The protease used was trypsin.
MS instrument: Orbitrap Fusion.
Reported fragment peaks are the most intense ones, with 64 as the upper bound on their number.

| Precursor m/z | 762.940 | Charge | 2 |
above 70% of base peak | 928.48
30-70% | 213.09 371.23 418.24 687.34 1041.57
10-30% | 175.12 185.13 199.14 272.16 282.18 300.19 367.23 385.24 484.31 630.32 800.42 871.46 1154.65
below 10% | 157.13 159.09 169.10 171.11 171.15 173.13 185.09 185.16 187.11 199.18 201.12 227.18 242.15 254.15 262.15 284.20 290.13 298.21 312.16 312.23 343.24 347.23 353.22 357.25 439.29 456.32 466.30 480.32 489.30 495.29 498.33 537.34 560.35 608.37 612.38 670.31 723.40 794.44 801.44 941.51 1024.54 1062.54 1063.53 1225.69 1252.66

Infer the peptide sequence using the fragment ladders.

Given a precursor m/z of 762.940 and a charge of 2+, the neutral mass equals 1523.865 Da.

Reading the y ions from the C-terminus, with water plus a proton (19.018) as the start:
y1 175.12: +156.10 = R
y2 262.15: +87.03 = S
y? 418.24: +156.09 = possibly R, or G + V
y? 630.32: +212.08 = possibly D + P
y? 687.34: +57.02 = G
y? 800.42: +113.08 = L/I
y? 871.46: +71.04 = A
y? 928.48: +57.02 = G
y? 1041.57: +113.09 = L/I
y? 1154.65: +113.08 = L/I
y? 1225.69: +71.04 = A
Between the last y ion and the whole peptide (MH+): 299.18 = possibly L/I + W

The b series is read from the N-terminus and starts from a proton (1.007):
b2 187.11: +186.10 = possibly S + V
b3 300.19: +113.08 = L/I
b4 371.23: +71.04 = A
b5 484.31: +113.08 = L/I

Partial sequence: {186.10}LALLGALG{212.08}{156.09}SR. Leu and Ile weigh the same, so both are written L.

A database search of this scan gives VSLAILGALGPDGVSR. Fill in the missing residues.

- VS: calculated 186.100, observed 186.10
- PD: calculated 212.080, observed 212.08
- GV: calculated 156.090, observed 156.09
Whole peptide: calculated 1523.867 Da, measured 1523.865.

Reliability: very high, 99%
Matched peaks:
y_10: 928.48
y_11: 1041.57
y_7: 687.34
y_4: 418.24
int(PD): 213.09
b_4: 371.23
y_8: 800.42
b_3-H2O: 282.18
y_6: 630.32
int(SLA): 272.16
int(SLAI): 385.24
y_12: 1154.65
y_9: 871.46
b_3: 300.19
y_1: 175.12
b_5: 484.31
int(LA): 185.13
int(SL): 201.12
y_13: 1225.69
int(PD-CO): 185.09
int(LAI): 298.21
b_4-H2O: 353.22
int(SLA-H2O): 254.15
b_5-H2O: 466.30
b_2: 187.11
int(LA-CO): 157.13
a_5: 456.32
int(SL-CO): 173.13
y_2: 262.15
int(IL-CO): 199.18
b_2-H2O: 169.10
y_7-NH3: 670.31
y_11-NH3: 1024.54
int(IL): 227.18
int(LG): 171.11
int(LGA): 242.15
int(ILG): 284.20
Probable second peptide in the scan: WMAGASTNPDPDVFAYAAATVK, 3+, precursor 761.69. Ions: y_3 347.23, y_5 489.30, y_7 723.40, y_8 794.44, y_9 941.51, y_12 1252.66